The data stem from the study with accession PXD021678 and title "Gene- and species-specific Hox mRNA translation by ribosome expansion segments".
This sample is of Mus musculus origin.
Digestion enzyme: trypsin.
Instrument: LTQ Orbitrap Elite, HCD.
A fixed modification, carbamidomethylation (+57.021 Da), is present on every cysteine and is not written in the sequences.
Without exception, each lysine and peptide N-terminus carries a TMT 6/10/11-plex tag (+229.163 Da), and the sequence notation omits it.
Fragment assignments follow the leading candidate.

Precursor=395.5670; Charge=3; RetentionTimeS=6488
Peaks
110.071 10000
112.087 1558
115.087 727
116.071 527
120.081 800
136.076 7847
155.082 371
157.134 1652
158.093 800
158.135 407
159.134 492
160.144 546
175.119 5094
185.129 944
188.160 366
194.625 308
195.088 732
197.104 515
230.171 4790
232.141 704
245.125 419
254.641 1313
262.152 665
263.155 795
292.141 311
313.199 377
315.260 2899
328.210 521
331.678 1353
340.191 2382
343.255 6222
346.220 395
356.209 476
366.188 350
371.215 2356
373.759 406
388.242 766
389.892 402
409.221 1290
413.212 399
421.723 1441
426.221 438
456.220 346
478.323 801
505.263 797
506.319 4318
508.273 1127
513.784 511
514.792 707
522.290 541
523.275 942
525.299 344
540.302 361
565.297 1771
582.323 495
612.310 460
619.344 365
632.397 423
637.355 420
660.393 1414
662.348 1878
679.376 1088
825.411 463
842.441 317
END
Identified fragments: imm(H) (110.07), imm(R-17) (112.09), imm(Y) (136.08), internal PG (155.08), y_1-17 (158.09), y_1 (175.12), y_3^2+ (194.63), internal GH (195.09), intact tag (230.17), y_4-17^2+ (254.64), y_4^2+ (263.16), internal PGH (292.14), a_1 (315.26), y_6-17^2+ (331.68), y_6^2+ (340.19), b_1 (343.26), y_3-17 (371.22), y_3 (388.24), precursor-17^3+ (389.89), y_7-17^2+ (413.21), y_7^2+ (421.72), a_2 (478.32), internal PGHGR (505.26), b_2 (506.32), y_4-17 (508.27), y_4 (525.30), y_5-17 (565.30), y_5 (582.32), a_4 (632.40), b_4 (660.39), y_6-17 (662.35), y_6 (679.38), y_7-17 (825.41), y_7 (842.44)
Best match: IYPGHGRR
Estimated probability: 0.99
Theoretical neutral mass: 1183.6777 Da; Bond coverage: 6 of 7; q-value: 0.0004; Source protein: Large ribosomal subunit protein eL24 (Rpl24, Q8BP67); Taxon: Mus musculus; Measured neutral mass: 1183.679 Da